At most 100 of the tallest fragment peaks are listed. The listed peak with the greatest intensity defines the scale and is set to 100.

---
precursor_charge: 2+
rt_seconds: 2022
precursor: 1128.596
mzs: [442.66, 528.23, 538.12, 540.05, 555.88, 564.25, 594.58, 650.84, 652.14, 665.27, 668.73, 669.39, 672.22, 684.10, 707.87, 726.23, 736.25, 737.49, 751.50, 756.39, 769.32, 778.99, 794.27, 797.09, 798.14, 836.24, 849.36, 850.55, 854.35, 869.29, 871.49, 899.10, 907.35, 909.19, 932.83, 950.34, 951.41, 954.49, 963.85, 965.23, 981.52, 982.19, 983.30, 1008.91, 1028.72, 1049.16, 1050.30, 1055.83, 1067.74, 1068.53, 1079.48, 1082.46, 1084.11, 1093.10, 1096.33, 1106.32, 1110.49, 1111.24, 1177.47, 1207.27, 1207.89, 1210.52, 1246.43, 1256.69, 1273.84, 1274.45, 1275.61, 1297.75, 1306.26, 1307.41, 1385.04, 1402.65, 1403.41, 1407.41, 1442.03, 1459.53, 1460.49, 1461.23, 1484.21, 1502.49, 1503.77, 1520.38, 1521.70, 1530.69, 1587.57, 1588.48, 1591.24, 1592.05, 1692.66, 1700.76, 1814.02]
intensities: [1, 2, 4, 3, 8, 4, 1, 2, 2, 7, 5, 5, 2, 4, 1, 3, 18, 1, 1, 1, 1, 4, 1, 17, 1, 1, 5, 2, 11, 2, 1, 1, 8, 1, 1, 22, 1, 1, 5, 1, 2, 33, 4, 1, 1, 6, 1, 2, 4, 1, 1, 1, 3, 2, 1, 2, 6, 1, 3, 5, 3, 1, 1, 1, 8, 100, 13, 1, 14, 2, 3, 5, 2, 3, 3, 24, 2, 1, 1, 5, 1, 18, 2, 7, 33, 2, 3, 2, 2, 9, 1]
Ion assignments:
mz,ion
1274.45,y13
1587.57,y17
982.19,b10
1459.53,y15
950.34,y9
1520.38,b16
736.25,y7
797.09,b8
1306.26,b14
1275.61,y13+i
854.35,b9
1700.76,y18
555.88,b5
907.35,y19²⁺
1530.69,y16
665.27,y6
1049.16,y10
1402.65,y14
849.36,y8
669.39,b6
1207.27,b13
963.85,y20²⁺
1502.49,b16-H2O
564.25,y5
983.30,b10+i
538.12,b5-H2O
1177.47,y12
1407.41,b15
726.23,b7
850.55,y8+i
528.23,a5
1460.49,y15+i
1588.48,y17+i
1307.41,b14+i
1050.30,y10+i
951.41,y9+i
798.14,b8+i
Peptide: EAEIIIGAGQPGAVTIATNM[Oxidation]AGR [very strong, 99%]
PTMs: oxidation on M20
Chemical formula: C95H162N28O33S
Cleavages seen: 15 of 22
Protein match: Protein translocase subunit SecA (secA, A0A2T5IMH3)
Measured neutral mass: 2255.177 Da
Order not shown by the fragments: E1-E3, G12-A13, N19-R23

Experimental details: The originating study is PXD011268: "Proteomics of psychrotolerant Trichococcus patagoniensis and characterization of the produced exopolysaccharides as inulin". organism=Trichococcus patagoniensis. Recorded for this sample: strain: DSM 18806T; material: cells; treatment: growth at 30 °C; extract: French press lysate, in-gel tryptic digest; fraction: gel slice a. Enzyme used for proteolysis: trypsin. MS2 spectra: CID, acquired on LTQ Orbitrap. Low-resolution MS/MS; allow 0.5 m/z on fragment masses.